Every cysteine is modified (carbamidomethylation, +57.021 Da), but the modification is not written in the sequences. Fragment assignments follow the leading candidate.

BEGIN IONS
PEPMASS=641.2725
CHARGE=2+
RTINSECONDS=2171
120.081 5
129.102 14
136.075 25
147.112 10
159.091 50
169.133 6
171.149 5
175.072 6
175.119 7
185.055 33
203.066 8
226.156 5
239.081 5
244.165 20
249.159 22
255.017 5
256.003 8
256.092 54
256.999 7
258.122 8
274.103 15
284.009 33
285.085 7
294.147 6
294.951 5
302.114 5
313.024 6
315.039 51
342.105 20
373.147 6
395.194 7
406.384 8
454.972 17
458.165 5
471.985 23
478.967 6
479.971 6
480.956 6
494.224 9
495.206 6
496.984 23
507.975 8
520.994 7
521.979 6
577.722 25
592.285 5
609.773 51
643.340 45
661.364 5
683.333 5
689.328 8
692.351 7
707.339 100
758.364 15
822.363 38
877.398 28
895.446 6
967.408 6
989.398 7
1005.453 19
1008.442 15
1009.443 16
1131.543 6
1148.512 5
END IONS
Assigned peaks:
- 129.102: y1-H2O
- 147.112: y1
- 159.091: W immonium
- 175.072: a2
- 185.055: b2-H2O
- 203.066: b2
- 256.092: b3-H2O
- 274.103: b3
- 294.147: y2
- 373.147: AWD internal
- 395.194: y3
- 643.340: y6-CH4SO
- 689.328: y6-H2O
- 707.339: y6
- 758.364: y7-CH4SO
- 822.363: y7
- 1008.442: y8
- 1009.443: y8 iso1
Assignment: DSAWDPSQTM(ox)K
Match confidence: near certain, 99%
Mods: oxidation on M10; Formula: C53H80N14O21S; Theoretical neutral mass: 1280.5343 Da; Share of listed intensity explained: 44%; Species: Homo sapiens; Neutral mass: 1280.530 Da; Order taken from the database: D1-S2, P6-Q8

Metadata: Species sampled: Homo sapiens. Peptides were generated by digestion with trypsin. Fragmentation was carried out by HCD.